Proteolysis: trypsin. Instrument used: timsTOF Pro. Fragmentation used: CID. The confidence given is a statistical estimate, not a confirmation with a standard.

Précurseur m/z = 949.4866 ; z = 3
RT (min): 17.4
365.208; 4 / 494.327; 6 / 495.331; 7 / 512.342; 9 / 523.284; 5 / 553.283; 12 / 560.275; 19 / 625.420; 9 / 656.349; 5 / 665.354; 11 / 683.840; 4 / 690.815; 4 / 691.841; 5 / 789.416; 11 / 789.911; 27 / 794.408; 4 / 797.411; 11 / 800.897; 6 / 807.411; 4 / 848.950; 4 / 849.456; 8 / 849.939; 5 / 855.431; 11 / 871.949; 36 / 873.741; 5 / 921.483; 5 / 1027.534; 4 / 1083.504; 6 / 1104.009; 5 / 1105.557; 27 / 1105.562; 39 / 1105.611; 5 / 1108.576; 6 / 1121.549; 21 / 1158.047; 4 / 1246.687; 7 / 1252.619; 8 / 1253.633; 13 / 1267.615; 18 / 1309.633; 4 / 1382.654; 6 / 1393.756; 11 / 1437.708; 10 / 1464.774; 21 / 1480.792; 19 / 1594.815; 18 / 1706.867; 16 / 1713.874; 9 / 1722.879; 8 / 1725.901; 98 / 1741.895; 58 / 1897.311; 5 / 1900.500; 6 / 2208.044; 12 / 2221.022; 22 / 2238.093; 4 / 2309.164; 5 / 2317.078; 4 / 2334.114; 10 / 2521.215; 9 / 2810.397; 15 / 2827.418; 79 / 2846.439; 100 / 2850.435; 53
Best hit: no peptide assigned
Observed mass: 2845.438 Da